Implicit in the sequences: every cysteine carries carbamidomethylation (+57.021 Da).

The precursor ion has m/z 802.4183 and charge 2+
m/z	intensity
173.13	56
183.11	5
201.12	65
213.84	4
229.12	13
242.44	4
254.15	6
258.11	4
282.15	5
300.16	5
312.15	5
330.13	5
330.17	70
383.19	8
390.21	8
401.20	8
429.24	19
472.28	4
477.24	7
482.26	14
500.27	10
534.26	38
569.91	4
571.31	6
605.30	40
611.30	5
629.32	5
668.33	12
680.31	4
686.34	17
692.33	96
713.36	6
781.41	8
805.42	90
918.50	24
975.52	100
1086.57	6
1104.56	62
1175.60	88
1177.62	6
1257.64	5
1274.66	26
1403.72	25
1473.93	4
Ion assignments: 173.13 [a2] | 183.11 [b2-H2O] | 201.12 [b2] | 229.12 [internal-VE] | 258.11 [internal-AEG] | 282.15 [internal-EVA-H2O] | 300.16 [internal-EVA] | 312.15 [b3-H2O] | 330.17 [b3] | 390.21 [y3] | 429.24 [b4] | 472.28 [a5] | 477.24 [y4] | 482.26 [b5-H2O] | 500.27 [b5] | 534.26 [y5] | 605.30 [y6] | 611.30 [b6-H2O] | 629.32 [b6] | 668.33 [b7-H2O] | 686.34 [b7] | 692.33 [y7] | 781.41 [b8-H2O] | 805.42 [y8] | 918.50 [y9] | 975.52 [y10] | 1104.56 [y11] | 1175.60 [y12] | 1257.64 [y13-NH3] | 1274.66 [y13] | 1403.72 [y14]
Peptide: TVEVAEGILSAGSSRQ
How sure: confident
Close rivals: none found
Modified residues: none | Formula: C66H114N20O26 | Calculated monoisotopic mass: 1602.8213 Da | Mass error: +0.5 ppm | Matched intensity: 93% | Bond coverage: 12 of 15 | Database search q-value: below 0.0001 | From protein: Malate dehydrogenase 1 (mdh1, O67655) | Protein positions: 320-335 | Organism: Aquifex aeolicus | Observed mass: 1602.822 Da | Order not shown by the fragments: T1-V2, S14-Q16

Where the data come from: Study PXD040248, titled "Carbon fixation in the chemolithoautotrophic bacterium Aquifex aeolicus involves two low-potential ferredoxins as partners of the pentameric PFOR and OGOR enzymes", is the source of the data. The origin of the sample is Aquifex aeolicus. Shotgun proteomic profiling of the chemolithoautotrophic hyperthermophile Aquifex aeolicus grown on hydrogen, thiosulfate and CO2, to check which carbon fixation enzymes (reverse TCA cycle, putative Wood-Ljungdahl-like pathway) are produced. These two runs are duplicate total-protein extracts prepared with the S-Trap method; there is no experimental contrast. Sample details: strain: VF5; material: cells; medium: SME mineral medium with H2/CO2 and thiosulfate; time: late exponential phase; extract: soluble fraction. Cleavage enzyme: trypsin. Setup: Q Exactive, HCD.